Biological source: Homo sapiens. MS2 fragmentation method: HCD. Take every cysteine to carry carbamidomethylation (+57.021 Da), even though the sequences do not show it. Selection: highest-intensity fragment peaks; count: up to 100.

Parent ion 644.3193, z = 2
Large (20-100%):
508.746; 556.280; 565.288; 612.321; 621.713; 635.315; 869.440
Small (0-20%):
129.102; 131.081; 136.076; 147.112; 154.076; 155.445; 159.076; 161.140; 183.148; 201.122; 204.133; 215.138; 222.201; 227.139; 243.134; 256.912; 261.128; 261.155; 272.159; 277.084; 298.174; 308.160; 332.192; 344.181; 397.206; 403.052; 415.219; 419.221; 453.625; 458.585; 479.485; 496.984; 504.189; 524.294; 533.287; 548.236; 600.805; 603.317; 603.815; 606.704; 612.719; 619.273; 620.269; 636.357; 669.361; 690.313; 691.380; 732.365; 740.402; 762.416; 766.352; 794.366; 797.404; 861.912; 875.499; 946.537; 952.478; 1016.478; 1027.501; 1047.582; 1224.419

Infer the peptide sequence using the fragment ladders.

Precursor m/z = 644.3193, charge = 2+, neutral mass = 1286.624 Da.

y series, C-terminal residue first, counted from water plus a proton (19.018):
y1 147.112: +128.094 = K
y2 204.133: +57.021 = G
y3 261.155: +57.022 = G
y4 332.192: +71.037 = A
y5 419.221: +87.029 = S
y6 556.280: +137.059 = H
y7 669.361: +113.081 = L/I
y8 740.402: +71.041 = A
y9 869.440: +129.038 = E
y10 1016.478: +147.038 = M(+15.99)
Subtract the last y ion from the whole peptide (MH+): 271.15 = an unassigned stretch

Beginning at a proton (1.007), read the b ions from the N-terminus:
b2 159.076: +158.069 = a gap that may be A + S, or G + T (this step gives no order)
b3 272.159: +113.083 = L/I
b5 548.236: +276.077 = a gap that may be E + M(+15.99) (this step gives no order)
b6 619.273: +71.037 = A
b7 732.365: +113.092 = L/I

So far the sequence reads <158.069>LM[Oxidation]EALHSAGGK, with masses in place of the unread parts. Any L could be I.

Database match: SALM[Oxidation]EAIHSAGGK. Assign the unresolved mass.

158.069 Da is SA, whose residues add up to 158.069.
Its calculated mass is 1286.629 Da, and the precursor gives 1286.624.

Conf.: 0.99
Peak labels: 129.102 y1-H2O, 131.081 a2, 147.112 y1, 159.076 b2, 204.133 y2, 261.128 internal-LM[Oxidation], 261.155 y3, 272.159 b3, 277.084 internal-M[Oxidation]E, 332.192 y4, 419.221 y5, 508.746 y10²⁺, 533.287 y11-CH4SO²⁺, 548.236 b5, 556.280 y6, 565.288 y11²⁺, 600.805 y12²⁺, 612.321 prec-CH4SO²⁺, 619.273 b6, 635.315 prec-H2O²⁺, 669.361 y7, 732.365 b7, 740.402 y8, 869.440 y9, 952.478 y10-CH4SO, 1016.478 y10